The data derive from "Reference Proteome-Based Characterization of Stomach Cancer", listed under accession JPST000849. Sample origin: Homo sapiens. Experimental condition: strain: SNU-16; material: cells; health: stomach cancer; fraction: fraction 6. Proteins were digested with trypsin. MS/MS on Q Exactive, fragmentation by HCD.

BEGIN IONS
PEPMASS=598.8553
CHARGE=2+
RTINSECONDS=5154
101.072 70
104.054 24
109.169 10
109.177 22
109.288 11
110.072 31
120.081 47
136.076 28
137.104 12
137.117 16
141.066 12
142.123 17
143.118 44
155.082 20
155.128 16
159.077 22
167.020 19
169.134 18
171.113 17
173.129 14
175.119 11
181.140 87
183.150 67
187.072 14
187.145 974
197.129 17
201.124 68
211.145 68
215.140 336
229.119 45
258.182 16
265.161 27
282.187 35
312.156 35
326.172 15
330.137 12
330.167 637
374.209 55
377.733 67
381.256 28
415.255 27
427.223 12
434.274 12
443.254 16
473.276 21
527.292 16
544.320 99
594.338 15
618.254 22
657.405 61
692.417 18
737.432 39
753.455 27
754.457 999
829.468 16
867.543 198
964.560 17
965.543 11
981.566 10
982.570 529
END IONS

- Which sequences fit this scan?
  TLDLPIYVTR[+6.0201] (very strong, 99%)

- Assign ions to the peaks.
  m/z 136.076: imm(Y)
m/z 173.129: int(VT-CO)
m/z 181.140: y1
m/z 183.150: int(LP-CO)
m/z 187.145: a2
m/z 197.129: b2-H2O
m/z 201.124: int(VT)
m/z 211.145: int(LP)
m/z 215.140: b2
m/z 229.119: int(LD)
m/z 265.161: y2-NH3
m/z 282.187: y2
m/z 312.156: b3-H2O
m/z 326.172: int(DLP)
m/z 330.167: b3
m/z 374.209: int(PIY)
m/z 377.733: y6(2+)
m/z 381.256: y3
m/z 415.255: a4
m/z 434.274: y7(2+)
m/z 443.254: b4
m/z 473.276: int(PIYV)
m/z 527.292: y4-NH3
m/z 544.320: y4
m/z 657.405: y5
m/z 737.432: y6-NH3
m/z 754.457: y6
m/z 867.543: y7
m/z 964.560: y8-H2O
m/z 965.543: y8-NH3
m/z 982.570: y8

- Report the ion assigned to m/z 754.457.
  m/z 754.457 is y6: the last 6 residues (PIYVTR), charge 1+.

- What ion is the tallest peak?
  The ion y6 accounts for m/z 754.457: the last 6 residues (PIYVTR), charge 1+.

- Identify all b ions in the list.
  b2, b3 and b4.